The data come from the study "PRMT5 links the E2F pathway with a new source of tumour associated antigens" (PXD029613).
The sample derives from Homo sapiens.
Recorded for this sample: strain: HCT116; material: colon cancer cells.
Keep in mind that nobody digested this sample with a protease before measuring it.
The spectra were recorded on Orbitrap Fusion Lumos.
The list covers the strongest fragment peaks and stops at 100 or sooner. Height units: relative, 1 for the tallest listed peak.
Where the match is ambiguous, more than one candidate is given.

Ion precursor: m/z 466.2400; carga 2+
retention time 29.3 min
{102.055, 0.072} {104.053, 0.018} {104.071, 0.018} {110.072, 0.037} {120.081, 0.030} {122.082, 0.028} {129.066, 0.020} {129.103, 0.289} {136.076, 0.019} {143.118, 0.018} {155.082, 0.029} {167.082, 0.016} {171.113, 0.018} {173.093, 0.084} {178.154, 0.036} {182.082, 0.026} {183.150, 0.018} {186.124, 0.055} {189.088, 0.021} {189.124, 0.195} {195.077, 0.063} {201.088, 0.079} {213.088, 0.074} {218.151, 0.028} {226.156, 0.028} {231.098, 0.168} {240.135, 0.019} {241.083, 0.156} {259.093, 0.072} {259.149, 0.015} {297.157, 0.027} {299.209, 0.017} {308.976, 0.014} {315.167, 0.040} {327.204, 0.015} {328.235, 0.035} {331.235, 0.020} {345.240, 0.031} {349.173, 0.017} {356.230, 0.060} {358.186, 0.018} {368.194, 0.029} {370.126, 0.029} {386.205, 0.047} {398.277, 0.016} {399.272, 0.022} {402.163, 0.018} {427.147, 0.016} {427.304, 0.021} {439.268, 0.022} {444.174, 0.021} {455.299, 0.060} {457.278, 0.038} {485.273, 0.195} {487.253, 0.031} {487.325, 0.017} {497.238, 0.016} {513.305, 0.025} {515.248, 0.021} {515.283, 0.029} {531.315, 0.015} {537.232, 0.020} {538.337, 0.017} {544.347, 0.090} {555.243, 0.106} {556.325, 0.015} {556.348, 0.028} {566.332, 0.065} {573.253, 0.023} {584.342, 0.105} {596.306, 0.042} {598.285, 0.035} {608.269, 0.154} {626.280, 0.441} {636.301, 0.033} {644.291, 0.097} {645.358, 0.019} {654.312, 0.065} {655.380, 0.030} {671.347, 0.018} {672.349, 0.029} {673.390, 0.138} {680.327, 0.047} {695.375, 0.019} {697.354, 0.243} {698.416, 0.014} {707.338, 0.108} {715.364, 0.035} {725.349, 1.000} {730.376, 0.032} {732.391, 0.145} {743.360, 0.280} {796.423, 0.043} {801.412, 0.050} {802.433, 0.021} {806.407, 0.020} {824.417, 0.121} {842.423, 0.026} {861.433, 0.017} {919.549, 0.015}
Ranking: {"EEEGKAVVA": "confident"}
Mods: none; Elemental formula: C39H66N10O16; Error: -0.4 ppm; Intensity explained: 52%; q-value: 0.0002; Organism: Homo sapiens; Precursor neutral mass: 930.465 Da; Stretches of unproven order: none
Annotation: a1 at 102.06 | y2-H2O at 171.11 | internal GK at 186.12 | y2 at 189.12 | a2 at 231.10 | b2-H2O at 241.08 | b2 at 259.09 | internal EGK-H2O at 297.16 | internal KAV at 299.21 | internal EGK at 315.17 | internal GKAV at 356.23 | b3-H2O at 370.13 | internal EGKA at 386.21 | internal KAVV at 398.28 | b4-H2O at 427.15 | y5 at 487.33 | y6 at 544.35 | b5-H2O at 555.24 | b5 at 573.25 | b6-H2O at 626.28 | b6 at 644.29 | y7-H2O at 655.38 | y7 at 673.39 | a7 at 715.36 | b7-H2O at 725.35 | b7 at 743.36 | y8 at 802.43 | b8-H2O at 824.42 | b8 at 842.42